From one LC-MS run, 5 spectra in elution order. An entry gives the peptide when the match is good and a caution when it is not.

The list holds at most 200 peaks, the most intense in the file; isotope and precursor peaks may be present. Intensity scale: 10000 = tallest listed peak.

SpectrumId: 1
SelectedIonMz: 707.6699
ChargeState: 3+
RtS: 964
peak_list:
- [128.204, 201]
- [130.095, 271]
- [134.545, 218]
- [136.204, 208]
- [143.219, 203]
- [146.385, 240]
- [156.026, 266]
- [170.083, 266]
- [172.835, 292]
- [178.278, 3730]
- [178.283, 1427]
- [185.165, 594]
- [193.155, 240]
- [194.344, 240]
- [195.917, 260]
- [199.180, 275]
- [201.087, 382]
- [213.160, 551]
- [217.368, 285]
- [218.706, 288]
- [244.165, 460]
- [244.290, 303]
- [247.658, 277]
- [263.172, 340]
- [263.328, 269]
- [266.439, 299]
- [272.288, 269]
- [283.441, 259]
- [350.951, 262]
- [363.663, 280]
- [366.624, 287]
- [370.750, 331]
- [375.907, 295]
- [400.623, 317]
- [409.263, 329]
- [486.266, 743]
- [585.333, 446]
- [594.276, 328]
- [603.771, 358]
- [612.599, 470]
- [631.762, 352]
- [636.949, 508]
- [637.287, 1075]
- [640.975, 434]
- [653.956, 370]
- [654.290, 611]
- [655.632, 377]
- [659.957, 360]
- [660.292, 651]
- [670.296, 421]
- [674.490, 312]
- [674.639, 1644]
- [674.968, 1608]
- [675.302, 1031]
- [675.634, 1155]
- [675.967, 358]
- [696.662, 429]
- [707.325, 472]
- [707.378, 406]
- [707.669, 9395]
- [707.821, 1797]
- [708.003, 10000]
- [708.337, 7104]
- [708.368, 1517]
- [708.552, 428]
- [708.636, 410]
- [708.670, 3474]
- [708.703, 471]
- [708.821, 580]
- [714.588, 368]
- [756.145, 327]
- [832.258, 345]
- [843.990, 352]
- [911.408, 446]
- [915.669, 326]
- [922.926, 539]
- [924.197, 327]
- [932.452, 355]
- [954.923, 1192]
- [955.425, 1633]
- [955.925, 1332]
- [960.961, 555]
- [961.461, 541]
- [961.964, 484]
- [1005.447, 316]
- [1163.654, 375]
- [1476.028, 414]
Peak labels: none made
Matches: no reliable match

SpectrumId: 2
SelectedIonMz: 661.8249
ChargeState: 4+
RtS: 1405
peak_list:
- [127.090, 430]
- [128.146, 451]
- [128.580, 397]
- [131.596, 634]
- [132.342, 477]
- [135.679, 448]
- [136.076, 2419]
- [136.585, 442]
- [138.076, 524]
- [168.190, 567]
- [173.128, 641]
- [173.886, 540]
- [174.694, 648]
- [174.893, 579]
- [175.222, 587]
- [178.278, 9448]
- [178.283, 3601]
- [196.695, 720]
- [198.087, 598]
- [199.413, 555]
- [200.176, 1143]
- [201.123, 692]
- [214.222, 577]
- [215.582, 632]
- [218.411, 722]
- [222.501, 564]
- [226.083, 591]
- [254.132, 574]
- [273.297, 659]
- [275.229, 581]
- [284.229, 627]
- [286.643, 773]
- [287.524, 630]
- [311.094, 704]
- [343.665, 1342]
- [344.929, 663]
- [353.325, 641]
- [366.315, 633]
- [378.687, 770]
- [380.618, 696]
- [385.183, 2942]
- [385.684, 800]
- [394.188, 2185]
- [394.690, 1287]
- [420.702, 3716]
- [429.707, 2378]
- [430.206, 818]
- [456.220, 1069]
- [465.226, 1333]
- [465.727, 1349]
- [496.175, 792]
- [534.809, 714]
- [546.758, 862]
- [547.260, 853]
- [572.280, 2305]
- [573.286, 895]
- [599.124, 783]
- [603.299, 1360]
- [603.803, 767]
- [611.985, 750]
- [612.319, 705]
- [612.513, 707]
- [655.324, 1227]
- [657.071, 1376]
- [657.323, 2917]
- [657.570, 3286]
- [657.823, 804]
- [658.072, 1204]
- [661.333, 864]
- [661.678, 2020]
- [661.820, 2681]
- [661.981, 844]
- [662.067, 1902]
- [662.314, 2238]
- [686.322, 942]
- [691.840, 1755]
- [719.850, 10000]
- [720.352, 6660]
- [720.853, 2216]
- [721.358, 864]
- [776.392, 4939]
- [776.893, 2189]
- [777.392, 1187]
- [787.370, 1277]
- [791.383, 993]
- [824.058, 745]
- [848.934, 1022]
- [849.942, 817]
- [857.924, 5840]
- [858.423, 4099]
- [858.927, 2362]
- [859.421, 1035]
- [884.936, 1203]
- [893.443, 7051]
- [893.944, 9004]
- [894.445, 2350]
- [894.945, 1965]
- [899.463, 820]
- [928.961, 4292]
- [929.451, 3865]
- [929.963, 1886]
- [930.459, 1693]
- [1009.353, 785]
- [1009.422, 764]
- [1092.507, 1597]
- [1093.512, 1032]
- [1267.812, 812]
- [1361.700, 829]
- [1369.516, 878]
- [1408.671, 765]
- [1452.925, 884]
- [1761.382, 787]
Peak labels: none made
Matches: unidentified

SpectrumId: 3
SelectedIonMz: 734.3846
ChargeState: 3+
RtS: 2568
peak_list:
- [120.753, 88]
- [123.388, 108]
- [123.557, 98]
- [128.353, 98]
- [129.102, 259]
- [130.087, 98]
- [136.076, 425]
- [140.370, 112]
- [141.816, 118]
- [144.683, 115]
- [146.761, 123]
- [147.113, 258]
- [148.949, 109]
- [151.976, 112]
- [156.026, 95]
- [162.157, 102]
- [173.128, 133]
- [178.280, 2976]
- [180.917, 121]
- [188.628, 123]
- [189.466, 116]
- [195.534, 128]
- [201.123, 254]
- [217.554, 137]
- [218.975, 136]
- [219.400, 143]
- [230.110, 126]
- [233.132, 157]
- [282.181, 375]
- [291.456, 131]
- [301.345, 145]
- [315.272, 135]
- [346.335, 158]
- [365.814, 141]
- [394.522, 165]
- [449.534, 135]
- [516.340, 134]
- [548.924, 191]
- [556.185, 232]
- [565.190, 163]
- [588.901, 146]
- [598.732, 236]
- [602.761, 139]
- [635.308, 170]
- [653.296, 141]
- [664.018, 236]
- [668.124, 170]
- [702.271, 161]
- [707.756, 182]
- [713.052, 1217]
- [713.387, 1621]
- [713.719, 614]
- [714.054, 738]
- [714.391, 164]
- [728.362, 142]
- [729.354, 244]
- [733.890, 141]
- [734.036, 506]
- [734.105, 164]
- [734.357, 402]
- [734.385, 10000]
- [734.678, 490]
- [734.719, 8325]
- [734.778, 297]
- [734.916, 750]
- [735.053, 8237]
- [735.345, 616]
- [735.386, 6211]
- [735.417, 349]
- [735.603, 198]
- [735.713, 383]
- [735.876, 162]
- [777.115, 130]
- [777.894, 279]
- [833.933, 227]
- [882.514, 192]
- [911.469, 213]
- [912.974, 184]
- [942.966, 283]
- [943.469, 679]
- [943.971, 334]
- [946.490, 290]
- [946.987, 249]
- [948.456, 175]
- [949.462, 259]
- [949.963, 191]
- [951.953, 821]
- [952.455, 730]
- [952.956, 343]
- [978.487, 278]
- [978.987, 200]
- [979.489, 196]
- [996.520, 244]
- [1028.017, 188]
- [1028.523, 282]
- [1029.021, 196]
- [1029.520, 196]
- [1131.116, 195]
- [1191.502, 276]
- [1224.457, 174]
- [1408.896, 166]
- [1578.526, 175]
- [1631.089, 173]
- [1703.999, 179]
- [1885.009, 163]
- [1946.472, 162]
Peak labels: none made
Matches: no peptide assigned

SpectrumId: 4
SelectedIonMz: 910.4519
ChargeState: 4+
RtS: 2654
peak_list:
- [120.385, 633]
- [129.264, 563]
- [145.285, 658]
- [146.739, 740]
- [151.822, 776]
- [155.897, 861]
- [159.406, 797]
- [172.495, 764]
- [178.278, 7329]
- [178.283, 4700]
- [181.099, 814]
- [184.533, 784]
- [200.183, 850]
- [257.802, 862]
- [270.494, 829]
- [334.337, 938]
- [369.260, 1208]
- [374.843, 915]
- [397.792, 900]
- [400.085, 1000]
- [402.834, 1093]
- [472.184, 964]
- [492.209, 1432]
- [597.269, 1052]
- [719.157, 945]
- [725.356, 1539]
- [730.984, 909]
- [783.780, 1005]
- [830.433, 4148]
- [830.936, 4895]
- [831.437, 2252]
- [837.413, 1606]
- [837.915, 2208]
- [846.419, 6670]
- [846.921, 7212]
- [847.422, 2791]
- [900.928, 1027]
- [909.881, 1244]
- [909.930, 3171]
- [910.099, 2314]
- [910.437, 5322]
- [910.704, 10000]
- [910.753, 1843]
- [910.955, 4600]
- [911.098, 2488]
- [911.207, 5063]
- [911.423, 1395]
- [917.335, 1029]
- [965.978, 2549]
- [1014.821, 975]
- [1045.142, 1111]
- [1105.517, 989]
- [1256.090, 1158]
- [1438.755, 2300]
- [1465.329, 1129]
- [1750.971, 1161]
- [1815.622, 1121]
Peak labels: none made
Matches: no confident match

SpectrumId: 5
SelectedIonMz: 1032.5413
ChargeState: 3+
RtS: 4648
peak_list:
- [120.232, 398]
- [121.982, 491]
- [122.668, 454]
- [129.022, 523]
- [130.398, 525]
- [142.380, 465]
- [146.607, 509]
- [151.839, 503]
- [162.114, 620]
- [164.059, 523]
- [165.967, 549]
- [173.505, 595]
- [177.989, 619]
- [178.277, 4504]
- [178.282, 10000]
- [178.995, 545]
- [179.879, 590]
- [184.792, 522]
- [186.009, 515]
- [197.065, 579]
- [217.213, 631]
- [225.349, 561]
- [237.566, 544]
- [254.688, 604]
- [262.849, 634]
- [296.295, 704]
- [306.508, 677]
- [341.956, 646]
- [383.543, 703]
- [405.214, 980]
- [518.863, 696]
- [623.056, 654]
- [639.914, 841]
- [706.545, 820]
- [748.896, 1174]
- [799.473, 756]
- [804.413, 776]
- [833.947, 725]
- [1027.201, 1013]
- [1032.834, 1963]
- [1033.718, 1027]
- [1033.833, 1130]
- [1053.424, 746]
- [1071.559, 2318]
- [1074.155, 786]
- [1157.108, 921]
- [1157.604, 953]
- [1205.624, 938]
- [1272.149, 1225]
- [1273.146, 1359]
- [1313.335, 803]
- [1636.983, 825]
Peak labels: none made
Matches: unknown

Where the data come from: The sample comes from Bacillus subtilis subsp. subtilis str. 168. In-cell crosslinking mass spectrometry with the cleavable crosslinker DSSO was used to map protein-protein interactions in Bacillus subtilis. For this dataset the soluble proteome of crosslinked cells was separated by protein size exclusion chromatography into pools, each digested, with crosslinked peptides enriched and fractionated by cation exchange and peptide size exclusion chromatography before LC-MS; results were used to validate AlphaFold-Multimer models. Digest: trypsin. Mass spectrometer used: Orbitrap Fusion Lumos.